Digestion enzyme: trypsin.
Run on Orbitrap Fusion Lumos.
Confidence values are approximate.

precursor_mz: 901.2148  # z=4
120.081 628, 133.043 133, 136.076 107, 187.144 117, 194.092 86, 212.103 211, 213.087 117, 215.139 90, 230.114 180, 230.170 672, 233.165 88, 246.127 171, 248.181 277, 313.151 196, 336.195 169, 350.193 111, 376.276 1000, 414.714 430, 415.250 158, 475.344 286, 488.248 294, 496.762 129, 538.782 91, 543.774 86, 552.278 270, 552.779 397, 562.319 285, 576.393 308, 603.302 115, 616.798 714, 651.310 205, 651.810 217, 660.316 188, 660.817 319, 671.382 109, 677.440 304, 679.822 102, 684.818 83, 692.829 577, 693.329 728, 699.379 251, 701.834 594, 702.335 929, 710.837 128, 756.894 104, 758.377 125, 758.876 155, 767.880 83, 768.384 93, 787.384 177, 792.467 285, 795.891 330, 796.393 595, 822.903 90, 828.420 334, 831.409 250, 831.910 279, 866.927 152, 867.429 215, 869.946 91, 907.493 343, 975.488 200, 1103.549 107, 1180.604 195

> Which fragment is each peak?
376.276 [y1+], 475.344 [y2+], 576.393 [y3+], 677.440 [y4+], 792.467 [y5+], 907.493 [y6+], 1180.604 [y8+], 415.250 [b2+], 562.319 [b3+], 699.379 [b4+], 350.193 [b4++], 828.420 [b5+], 414.714 [b5++], 975.488 [b6+], 488.248 [b6++], 1103.549 [b7+], 552.278 [b7++], 616.798 [b8++], 660.316 [b9++], 710.837 [b10++], 795.891 [b12++], 831.409 [b13++], 866.927 [b14++], 651.310 [b9-H2O++], 701.834 [b10-H2O++], 758.377 [b11-H2O++], 787.384 [b12-NH3++], 822.903 [b13-NH3++], 671.382 [a4+], 187.144 [internal-TI-CO], 212.103 [internal-TQ-H2O], 215.139 [internal-TI], 230.114 [internal-TQ], 120.081 [F immonium], 133.043 [C(cam) immonium], 230.170 [cleaved tag], 651.810 [b9-H2O++ M+1], 702.335 [b10-H2O++ M+1], 758.876 [b11-H2O++ M+1], 796.393 [b12++ M+1], 831.910 [b13++ M+1], 867.429 [b14++ M+1]

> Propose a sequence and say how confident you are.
{"(tmt)-GQFHEFQESTIGAAFLTQTVC(cam)LDDTTVK(tmt)": 0.99}

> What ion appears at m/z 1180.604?
The ion y8+ gives the peak at m/z 1180.604; it corresponds to the last 8 residues (CLDDTTVK), charge 1+.